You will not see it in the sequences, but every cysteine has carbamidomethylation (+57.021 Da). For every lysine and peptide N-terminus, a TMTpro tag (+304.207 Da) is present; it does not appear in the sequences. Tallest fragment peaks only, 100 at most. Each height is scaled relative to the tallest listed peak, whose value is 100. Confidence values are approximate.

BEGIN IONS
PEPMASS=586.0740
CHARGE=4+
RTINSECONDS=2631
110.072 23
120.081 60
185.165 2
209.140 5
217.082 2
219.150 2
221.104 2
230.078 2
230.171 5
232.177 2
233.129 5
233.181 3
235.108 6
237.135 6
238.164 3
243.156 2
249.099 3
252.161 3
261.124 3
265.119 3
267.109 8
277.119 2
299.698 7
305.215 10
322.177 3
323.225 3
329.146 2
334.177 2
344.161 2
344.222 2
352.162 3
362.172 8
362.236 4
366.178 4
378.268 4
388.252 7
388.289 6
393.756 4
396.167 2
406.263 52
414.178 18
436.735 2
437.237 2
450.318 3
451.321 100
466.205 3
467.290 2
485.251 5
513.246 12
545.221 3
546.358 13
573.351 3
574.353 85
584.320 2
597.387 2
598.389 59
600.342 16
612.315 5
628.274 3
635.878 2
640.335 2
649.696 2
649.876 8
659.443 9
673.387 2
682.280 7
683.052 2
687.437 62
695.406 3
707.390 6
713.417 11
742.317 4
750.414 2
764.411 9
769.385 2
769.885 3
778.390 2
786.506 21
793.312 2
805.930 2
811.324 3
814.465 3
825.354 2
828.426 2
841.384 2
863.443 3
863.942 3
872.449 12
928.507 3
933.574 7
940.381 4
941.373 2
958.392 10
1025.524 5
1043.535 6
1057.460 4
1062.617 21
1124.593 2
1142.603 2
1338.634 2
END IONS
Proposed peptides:
#1 TPALVFEHVN(deam)NTDFK | very high, 98%
Formula: C95[13C]14H167N21[15N]4O31
Calculated monoisotopic mass: 2340.2611 Da
Precursor error: +2.5 ppm
Explained intensity: 81%
Cleavages seen: 13 of 14
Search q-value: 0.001
From protein: Casein kinase II subunit alpha (Csnk2a1, Q60737)
Observed mass: 2340.267 Da
Order not fixed by the main ion series: P2-A3
Assignments:
451.321 → y1
574.353 → b3
687.437 → b4
120.081 → imm(F)
598.389 → y2
406.263 → b1
110.072 → imm(H)
786.506 → b5
1062.617 → b7
414.178 → int(FEH)
600.342 → b8++
546.358 → a3
872.449 → b13++
513.246 → int(VFEH)
713.417 → y3
305.215 → tag ion
659.443 → a4
764.411 → b11++
267.109 → int(EH)
649.876 → b9++
299.698 → y2++
933.574 → b6
237.135 → int(HV)
707.390 → b10++
1043.535 → y6
209.140 → int(HV-CO)
1025.524 → y6-H2O
366.178 → int(EHV)
378.268 → a1
249.099 → int(EH-H2O)
863.942 → b13-NH3++
352.162 → int(HVN(deam))
769.885 → y10-NH3++
695.406 → y3-H2O
466.205 → int(HVN(deam)N)
928.507 → y5
863.443 → b13-H2O++
814.465 → y4
640.335 → y8++
1142.603 → y7
805.930 → b12-H2O++
217.082 → int(TD)
396.167 → int(FEH-H2O)
277.119 → int(FE)
769.385 → y10-H2O++
778.390 → y10++
230.078 → int(N(deam)N)
1124.593 → y7-H2O
329.146 → int(VN(deam)N)

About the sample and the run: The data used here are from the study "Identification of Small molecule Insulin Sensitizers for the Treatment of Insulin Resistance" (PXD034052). The sample is from Mus musculus. Digestion of the proteins employed trypsin. MS2 spectra: HCD, acquired on Orbitrap Eclipse.